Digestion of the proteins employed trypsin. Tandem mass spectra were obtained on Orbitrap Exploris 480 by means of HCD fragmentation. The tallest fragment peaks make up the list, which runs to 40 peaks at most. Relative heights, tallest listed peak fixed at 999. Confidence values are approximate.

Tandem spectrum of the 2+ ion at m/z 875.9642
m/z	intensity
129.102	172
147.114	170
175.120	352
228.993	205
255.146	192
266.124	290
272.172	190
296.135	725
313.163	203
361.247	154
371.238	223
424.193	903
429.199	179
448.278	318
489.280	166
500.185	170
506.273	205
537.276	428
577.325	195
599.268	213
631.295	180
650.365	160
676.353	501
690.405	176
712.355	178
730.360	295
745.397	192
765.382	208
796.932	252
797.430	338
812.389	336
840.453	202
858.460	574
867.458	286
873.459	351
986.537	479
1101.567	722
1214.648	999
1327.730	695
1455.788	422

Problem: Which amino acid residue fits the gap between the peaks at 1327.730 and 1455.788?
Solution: They sit 128.058 apart, and that matches glutamine (Q) (residue mass 128.059).

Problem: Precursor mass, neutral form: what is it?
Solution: Result 1749.914 Da; calc: (m/z − 1.00728) × 2.

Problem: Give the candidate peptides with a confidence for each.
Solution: TGHQILDIQQQGGVTR (secure, 99%)

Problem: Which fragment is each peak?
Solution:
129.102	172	unassigned
147.114	170	unassigned
175.120	352	y1
228.993	205	unassigned
255.146	192	unassigned
266.124	290	HQ internal
272.172	190	unassigned
296.135	725	b3
313.163	203	unassigned
361.247	154	unassigned
371.238	223	unassigned
424.193	903	b4
429.199	179	unassigned
448.278	318	unassigned
489.280	166	y5
500.185	170	unassigned
506.273	205	unassigned
537.276	428	b5
577.325	195	unassigned
599.268	213	unassigned
631.295	180	unassigned
650.365	160	b6
676.353	501	unassigned
690.405	176	unassigned
712.355	178	unassigned
730.360	295	unassigned
745.397	192	y7
765.382	208	b7
796.932	252	y14^2+
797.430	338	y14^2+ isotope
812.389	336	unassigned
840.453	202	unassigned
858.460	574	unassigned
867.458	286	parent-NH3^2+
873.459	351	y8
986.537	479	y9
1101.567	722	y10
1214.648	999	y11
1327.730	695	y12
1455.788	422	y13

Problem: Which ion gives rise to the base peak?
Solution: The peak at m/z 1214.648 comes from y11, that is, the last 11 residues (LDIQQQGGVTR), charge 1+.